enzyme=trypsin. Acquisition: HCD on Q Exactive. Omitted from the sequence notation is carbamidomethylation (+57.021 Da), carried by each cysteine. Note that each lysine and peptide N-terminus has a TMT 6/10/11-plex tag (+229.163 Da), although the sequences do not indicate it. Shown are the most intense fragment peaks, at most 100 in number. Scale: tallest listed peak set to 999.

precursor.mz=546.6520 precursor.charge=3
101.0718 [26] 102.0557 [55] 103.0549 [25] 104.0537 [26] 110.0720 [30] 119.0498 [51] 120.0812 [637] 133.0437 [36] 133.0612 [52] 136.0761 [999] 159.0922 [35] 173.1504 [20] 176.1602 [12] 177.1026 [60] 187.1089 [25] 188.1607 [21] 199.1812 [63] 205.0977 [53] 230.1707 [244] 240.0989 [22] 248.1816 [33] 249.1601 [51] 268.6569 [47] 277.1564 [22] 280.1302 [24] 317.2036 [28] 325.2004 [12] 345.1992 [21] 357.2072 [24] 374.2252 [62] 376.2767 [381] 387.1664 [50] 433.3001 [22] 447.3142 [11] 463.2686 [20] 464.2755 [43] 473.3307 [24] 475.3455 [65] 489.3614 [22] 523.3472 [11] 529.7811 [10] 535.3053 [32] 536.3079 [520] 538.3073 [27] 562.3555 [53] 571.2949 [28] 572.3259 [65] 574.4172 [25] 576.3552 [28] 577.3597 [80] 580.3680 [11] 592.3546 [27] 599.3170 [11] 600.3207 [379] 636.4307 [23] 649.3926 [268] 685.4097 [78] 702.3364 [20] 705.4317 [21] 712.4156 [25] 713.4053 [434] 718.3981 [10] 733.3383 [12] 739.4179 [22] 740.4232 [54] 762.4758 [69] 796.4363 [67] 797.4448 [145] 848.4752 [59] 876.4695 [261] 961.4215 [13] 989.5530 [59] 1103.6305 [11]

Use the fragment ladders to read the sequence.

The precursor appears at m/z 546.6520 with charge 3+; its neutral mass is 1636.934 Da.

Beginning at water plus a proton (19.018), read the y ions from the C-terminus:
y1 376.2767: +357.2589 = K(+229.16)
y2 536.3079: +160.0312 = C(+57.02)
y3 649.3926: +113.0847 = L/I
y4 762.4758: +113.0832 = L/I
Final y -> MH+: 875.47 = unidentified residues

Stepping through the b ions from the N-terminus, beginning from a proton (1.007):
b1 317.2036: +316.1963 = S with the terminal +229.16
b2 374.2252: +57.0216 = G
b4 600.3207: +226.0955 = a gap that could be E + P
b5 713.4053: +113.0846 = L/I
b6 876.4695: +163.0642 = Y
b7 989.5530: +113.0835 = L/I
Remaining mass between the last b ion and MH+ - H2O: 630.38 = unidentified residues

These steps get as far as SG<gap 226.0955>LYLLCK, leaving the gaps open. Leu and Ile weigh the same, so both are written L.

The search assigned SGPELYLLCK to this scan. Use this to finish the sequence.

Gap 226.0955 -> PE (226.095)
The whole peptide comes to 1636.926 Da, against 1636.934 measured.

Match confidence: confident, 99%
Fragment annotation: 102.0557 (imm(E)), 133.0437 (imm(C(cam))), 136.0761 (imm(Y)), 230.1707 (cleaved tag), 249.1601 (LY-CO internal), 268.6569 (y2^2), 277.1564 (LY internal), 317.2036 (b1), 325.2004 (y3^2), 374.2252 (b2), 376.2767 (y1), 536.3079 (y2), 572.3259 (a4), 600.3207 (b4), 649.3926 (y3), 685.4097 (a5), 713.4053 (b5), 762.4758 (y4), 848.4752 (a6), 876.4695 (b6), 989.5530 (b7)